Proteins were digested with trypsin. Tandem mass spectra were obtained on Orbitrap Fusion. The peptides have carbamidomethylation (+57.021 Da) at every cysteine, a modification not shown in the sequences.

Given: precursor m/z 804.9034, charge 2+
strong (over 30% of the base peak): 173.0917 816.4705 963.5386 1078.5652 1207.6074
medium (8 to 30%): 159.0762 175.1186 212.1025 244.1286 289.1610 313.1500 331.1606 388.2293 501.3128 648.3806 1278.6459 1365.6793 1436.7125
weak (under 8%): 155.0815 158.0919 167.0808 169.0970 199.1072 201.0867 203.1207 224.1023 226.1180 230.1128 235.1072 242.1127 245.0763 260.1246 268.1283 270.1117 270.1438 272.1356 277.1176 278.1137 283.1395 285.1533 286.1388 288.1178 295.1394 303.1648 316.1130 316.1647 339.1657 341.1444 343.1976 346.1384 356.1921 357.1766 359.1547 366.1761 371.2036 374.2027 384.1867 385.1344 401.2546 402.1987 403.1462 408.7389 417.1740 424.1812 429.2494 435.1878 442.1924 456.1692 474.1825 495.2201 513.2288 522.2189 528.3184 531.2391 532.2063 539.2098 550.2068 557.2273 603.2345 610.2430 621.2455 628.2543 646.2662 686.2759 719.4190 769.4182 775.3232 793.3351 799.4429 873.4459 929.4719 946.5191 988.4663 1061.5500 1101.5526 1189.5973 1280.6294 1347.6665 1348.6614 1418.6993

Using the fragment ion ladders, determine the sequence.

Given a precursor m/z of 804.9034 and a charge of 2+, the neutral mass equals 1607.792 Da.

y ladder, read from the C-terminal end, beginning with water plus a proton (19.018):
y1 175.1186: +156.1008 = R
y2 289.1610: +114.0424 = N
y3 388.2293: +99.0683 = V
y4 501.3128: +113.0835 = L/I
y5 648.3806: +147.0678 = F
y6 719.4190: +71.0384 = A
y7 816.4705: +97.0515 = P
y8 963.5386: +147.0681 = F
y9 1078.5652: +115.0266 = D
y10 1207.6074: +129.0422 = E
y11 1278.6459: +71.0385 = A
y12 1365.6793: +87.0334 = S
y13 1436.7125: +71.0332 = A
From the end of the y ladder to the whole peptide (MH+): 172.09 = tentatively A + T, order unknown

With a proton (1.007) as the starting point, the b ladder from the N-terminus reads:
b2 173.0917: +172.0844 = tentatively A + T, order unknown
b3 244.1286: +71.0369 = A
b4 331.1606: +87.0320 = S
b5 402.1987: +71.0381 = A
b6 531.2391: +129.0404 = E
b7 646.2662: +115.0271 = D
b8 793.3351: +147.0689 = F

The steps fix {172.0844}ASAEDFPAFLVNR, where a mass stands for residues that they leave open. Leu and Ile weigh the same, so both are written L.

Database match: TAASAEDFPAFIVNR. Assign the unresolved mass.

- TA: calculated 172.085, observed 172.0844
The whole peptide comes to 1607.794 Da, against 1607.792 measured.

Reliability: high, 99%
Assigned peaks: y7 = 816.47, y8 = 963.54, b2 = 173.09, y9 = 1078.57, y10 = 1207.61, y12 = 1365.68, y11 = 1278.65, b4-H2O = 313.15, b3 = 244.13, y3 = 388.23, y4 = 501.31, int AS = 159.08, y1 = 175.12, int AAS-H2O = 212.10, y2 = 289.16, y13 = 1436.71, y5 = 648.38, b4 = 331.16, y6 = 719.42, b5-H2O = 384.19, int SAED = 403.15, int AED = 316.11, int FPA = 316.16, int AAS = 230.11, b3-H2O = 226.12, int AE = 201.09, b5 = 402.20, b7 = 646.27, int PAFI = 429.25, int SAE = 288.12, y7-NH3 = 799.44, y2-NH3 = 272.14, int ED = 245.08, int PA = 169.10, y10-H2O = 1189.60, int ASAE = 359.15, b6-H2O = 513.23, b7-H2O = 628.25, y7²⁺ = 408.74, y8-NH3 = 946.52, b8-H2O = 775.32, b6 = 531.24, int PAFIV = 528.32, y12-NH3 = 1348.66, y12-H2O = 1347.67, y3-NH3 = 371.20, y1-NH3 = 158.09, b2-H2O = 155.08, b8 = 793.34, y13-H2O = 1418.70, a4 = 303.16, a5 = 374.20